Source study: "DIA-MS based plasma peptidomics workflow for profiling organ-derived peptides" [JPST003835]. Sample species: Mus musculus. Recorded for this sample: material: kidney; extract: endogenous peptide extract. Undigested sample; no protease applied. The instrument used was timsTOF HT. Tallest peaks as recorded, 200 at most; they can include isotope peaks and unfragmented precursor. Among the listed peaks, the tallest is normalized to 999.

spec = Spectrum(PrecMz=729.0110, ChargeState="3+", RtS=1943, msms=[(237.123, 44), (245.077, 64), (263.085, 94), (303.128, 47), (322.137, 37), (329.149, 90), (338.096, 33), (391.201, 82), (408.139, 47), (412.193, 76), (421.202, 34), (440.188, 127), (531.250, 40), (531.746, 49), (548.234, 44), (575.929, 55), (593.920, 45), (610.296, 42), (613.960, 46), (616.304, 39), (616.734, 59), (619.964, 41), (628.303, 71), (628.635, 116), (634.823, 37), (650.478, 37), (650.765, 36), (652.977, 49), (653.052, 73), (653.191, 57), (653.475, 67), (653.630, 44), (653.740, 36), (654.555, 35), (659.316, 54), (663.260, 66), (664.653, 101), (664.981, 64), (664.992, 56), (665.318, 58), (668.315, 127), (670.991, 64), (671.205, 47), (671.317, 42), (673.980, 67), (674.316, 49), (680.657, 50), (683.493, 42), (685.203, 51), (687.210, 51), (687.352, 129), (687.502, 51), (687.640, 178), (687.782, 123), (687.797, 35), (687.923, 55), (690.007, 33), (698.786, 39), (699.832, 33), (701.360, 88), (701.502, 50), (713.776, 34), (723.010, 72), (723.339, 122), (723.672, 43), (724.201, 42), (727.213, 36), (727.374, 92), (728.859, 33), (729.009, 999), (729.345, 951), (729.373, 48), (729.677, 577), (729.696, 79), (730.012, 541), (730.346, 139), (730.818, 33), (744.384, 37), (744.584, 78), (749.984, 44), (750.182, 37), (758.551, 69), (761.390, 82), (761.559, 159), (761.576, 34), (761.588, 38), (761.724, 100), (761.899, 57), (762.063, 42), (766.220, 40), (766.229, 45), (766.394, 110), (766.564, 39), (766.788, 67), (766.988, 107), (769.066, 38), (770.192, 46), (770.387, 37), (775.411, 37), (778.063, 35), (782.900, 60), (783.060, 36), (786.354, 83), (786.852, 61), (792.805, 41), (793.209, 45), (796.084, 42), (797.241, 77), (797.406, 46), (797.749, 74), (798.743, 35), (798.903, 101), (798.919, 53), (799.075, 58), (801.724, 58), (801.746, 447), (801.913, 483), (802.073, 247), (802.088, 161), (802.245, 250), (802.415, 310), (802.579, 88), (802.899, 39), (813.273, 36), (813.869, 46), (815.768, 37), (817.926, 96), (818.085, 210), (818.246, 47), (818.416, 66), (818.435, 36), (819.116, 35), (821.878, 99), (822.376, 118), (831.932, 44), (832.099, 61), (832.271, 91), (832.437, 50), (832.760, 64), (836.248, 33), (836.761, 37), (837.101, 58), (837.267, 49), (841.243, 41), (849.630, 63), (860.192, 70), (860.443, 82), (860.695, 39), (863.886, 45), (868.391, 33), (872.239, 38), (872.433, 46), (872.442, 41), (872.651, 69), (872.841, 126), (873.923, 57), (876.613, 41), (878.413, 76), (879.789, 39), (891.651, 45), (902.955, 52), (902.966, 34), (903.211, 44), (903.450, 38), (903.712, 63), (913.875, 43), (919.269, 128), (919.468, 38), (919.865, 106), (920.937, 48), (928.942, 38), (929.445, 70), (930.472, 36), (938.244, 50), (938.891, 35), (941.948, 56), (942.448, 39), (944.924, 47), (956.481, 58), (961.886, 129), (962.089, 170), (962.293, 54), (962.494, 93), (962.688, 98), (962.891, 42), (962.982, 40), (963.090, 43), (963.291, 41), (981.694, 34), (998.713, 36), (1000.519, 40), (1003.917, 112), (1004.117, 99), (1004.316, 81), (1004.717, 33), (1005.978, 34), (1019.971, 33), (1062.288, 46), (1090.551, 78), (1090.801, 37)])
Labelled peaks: 329.149 = y2, 687.352 = y11 2+, 941.948 = y16 2+, 1005.978 = y18 2+, 670.991 = y18 3+, 303.128 = b4, 440.188 = b5, 786.354 = b15 2+, 821.878 = b16 2+, 878.413 = b17 2+, 928.942 = b18 2+, 412.193 = a5, 723.010 = p-H2O 3+, 723.339 = p-NH3 3+, 729.009 = p 3+, 723.672 = p-NH3 3+ M+1, 729.345 = p 3+ M+1, 729.677 = p 3+ M+2, 730.012 = p 3+ M+3, 786.852 = b15 2+ M+1, 822.376 = b16 2+ M+1, 929.445 = b18 2+ M+1, 942.448 = y16 2+ M+1
Match: SSGAHGEEGSARMWKALTYF [90%]
Formula: C96H141N27O30S; Precursor error: +2.4 ppm; Explained intensity: 27%; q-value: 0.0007; From protein: Cytochrome c oxidase subunit 6A1, mitochondrial (Cox6a1, P43024); Position in protein: 27-46; Species: Mus musculus; Precursor neutral mass: 2184.011 Da